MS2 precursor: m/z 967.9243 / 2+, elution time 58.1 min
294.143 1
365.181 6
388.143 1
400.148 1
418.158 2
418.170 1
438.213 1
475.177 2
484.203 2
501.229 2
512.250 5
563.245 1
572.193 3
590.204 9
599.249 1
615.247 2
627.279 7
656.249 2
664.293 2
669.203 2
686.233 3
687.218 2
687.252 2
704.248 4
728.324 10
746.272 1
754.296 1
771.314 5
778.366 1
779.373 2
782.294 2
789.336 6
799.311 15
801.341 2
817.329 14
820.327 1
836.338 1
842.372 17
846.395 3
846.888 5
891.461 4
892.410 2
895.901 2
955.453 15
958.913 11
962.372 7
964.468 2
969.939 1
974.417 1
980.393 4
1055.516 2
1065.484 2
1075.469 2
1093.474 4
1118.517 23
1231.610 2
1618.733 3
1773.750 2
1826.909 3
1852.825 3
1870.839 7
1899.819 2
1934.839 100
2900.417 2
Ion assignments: 294.143 (y2), 365.181 (y3), 512.250 (y4), 627.279 (y5), 728.324 (y6), 842.372 (y7), 955.453 (y8), 1118.517 (y9), 1231.610 (y10), 1618.733 (y14), 895.901 (y16++), 418.158 (b5), 475.177 (b6), 590.204 (b7), 704.248 (b8), 817.329 (b9), 980.393 (b10), 1093.474 (b11), 778.366 (y7-CH4SO), 1773.750 (y16-NH3), 400.148 (b5-H2O), 572.193 (b7-H2O), 686.233 (b8-H2O), 687.218 (b8-NH3), 799.311 (b9-H2O), 962.372 (b10-H2O), 1075.469 (b11-H2O), 789.336 (a9), 1065.484 (a11), 958.913 (precursor-H2O++), 1934.839 (precursor), 388.143 (int. TGDN)
Call: GSGDTGDNIYLNTDFAM[Oxidation]K (0.99)
Mods: oxidation on M17
Monoisotopic mass: 1933.8364 Da
Intensity explained: 80%
Backbone bonds with an ion: 14 of 17
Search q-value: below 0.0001
Order taken from the database: G1-S2, G3-D4, M17-K18

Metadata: The protease here was trypsin. These spectra were measured on timsTOF Pro.